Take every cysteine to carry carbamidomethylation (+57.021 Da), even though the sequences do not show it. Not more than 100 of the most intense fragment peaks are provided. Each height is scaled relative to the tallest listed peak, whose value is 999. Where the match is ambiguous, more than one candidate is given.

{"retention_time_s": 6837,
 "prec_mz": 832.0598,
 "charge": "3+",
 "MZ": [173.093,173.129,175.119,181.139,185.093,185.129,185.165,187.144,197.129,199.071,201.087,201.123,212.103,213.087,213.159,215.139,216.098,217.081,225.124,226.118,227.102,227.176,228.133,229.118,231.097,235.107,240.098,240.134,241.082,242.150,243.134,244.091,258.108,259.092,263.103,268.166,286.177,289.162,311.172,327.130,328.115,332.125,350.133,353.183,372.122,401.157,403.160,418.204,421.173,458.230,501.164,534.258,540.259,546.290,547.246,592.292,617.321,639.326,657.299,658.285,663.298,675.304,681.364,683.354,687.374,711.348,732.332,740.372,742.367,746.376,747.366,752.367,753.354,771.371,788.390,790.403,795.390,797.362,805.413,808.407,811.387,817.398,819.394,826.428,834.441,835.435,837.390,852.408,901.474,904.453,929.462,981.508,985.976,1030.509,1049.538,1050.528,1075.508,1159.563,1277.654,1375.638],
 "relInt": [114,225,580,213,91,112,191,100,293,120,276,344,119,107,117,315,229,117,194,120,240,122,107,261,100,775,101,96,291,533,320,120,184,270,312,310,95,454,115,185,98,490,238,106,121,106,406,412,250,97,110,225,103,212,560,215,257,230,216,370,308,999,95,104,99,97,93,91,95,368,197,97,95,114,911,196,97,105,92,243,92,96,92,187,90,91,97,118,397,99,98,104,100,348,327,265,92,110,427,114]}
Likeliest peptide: DFSALESQLQDTQ[+0.9840]ELLQEENR
Est. probability: 90%
Other contenders: none found
Modified residues: deamidation on Q13 | Formula: C104H164N28O43 | Monoisotopic mass: 2493.1507 Da | Mass error: +2.7 ppm | Share of listed intensity explained: 55% | Protein match: Myosin-9 (MYH9, P35579) | Residues: 1302-1322 | Precursor neutral mass: 2493.158 Da
Annotated peaks: y1 = 175.119, internal AL = 185.129, internal ES-H2O = 199.071, internal TQ[+0.9840]-H2O = 213.087, internal LE-CO = 215.139, internal SQ = 216.098, internal ES = 217.081, internal LE-H2O = 225.124, internal LL = 227.176, internal TQ[+0.9840] = 231.097, a2 = 235.107, internal QE-H2O = 240.098, internal Q[+0.9840]E-H2O = 241.082, internal QL = 242.150, internal LE = 243.134, internal QD = 244.091, internal QE = 258.108, internal Q[+0.9840]E = 259.092, b2 = 263.103, y2 = 289.162, b3-H2O = 332.125, b3 = 350.133, b4-H2O = 403.160, y3 = 418.204, b4 = 421.173, b5 = 534.258, y4 = 547.246, y5-H2O = 657.299, y5-NH3 = 658.285, b6 = 663.298, y5 = 675.304, y6-NH3 = 771.371, y6 = 788.390, y7 = 901.474, y8 = 1030.509, y9 = 1159.563, y11 = 1375.638

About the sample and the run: This sample is of Homo sapiens origin. Digested with trypsin. The method of fragmentation was HCD.